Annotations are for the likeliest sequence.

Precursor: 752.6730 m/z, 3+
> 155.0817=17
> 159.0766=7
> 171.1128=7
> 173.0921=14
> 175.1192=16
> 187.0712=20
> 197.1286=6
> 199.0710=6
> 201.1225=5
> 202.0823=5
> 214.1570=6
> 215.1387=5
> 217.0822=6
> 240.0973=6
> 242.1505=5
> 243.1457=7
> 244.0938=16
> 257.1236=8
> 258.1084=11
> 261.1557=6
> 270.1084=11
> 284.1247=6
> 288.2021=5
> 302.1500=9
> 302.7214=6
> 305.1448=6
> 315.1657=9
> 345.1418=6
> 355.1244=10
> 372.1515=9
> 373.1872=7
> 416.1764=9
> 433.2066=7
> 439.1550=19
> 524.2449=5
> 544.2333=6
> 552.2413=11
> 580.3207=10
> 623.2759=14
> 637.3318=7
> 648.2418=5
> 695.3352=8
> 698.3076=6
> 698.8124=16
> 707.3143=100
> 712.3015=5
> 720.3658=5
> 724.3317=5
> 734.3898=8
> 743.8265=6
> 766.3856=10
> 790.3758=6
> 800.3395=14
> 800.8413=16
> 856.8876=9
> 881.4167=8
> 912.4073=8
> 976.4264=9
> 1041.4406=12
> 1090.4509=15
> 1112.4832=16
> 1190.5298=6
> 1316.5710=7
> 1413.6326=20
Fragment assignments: 261.1557 [y2] | 580.3207 [y4] | 766.3856 [y6] | 881.4167 [y7] | 1041.4406 [y8] | 1112.4832 [y9] | 1316.5710 [y11] | 1413.6326 [y12] | 707.3143 [y12 2+] | 800.3395 [y14 2+] | 856.8876 [y15 2+] | 173.0921 [b2] | 416.1764 [b4] | 544.2333 [b5] | 243.1457 [y2-H2O] | 698.3076 [y12-H2O 2+] | 912.4073 [y16-NH3 2+] | 976.4264 [y17-NH3 2+] | 155.0817 [b2-H2O] | 270.1084 [b3-H2O] | 159.0766 [int(GE-CO)] | 171.1128 [int(IG)] | 187.0712 [int(GE)] | 199.0710 [int(TD-H2O)] | 214.1570 [int(QI-CO)] | 217.0822 [int(TD)] | 242.1505 [int(QI)] | 244.0938 [int(DQ)] | 257.1236 [int(QQ)] | 284.1247 [int(GEP)] | 302.1500 [int(PGF)] | 345.1418 [int(TDQ)] | 372.1515 [int(DQQ)] | 373.1872 [int(PGFA)] | 648.2418 [int(PGFAC[Carbamidomethyl]D)] | 800.8413 [y14 2+ iso1]
Rank 1: ATDQQIGEPGFAC[Carbamidomethyl]DADRYNK [0.99]
Formula: C94H142N28O35S
Calculated mass: 2254.9913 Da
Precursor error: +2.6 ppm
Cleavages seen: 12 of 19
Stretches of unproven order: A1-T2, D3-Q4, G7-E8, G10-F11, A15-D16, R17-Y18, N19-K20

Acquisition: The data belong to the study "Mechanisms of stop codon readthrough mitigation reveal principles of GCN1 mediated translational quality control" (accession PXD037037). The study's record names Caenorhabditis elegans and Homo sapiens. Cleavage enzyme: trypsin. The fragmentation method was HCD, and the measurements were made on Q Exactive HF.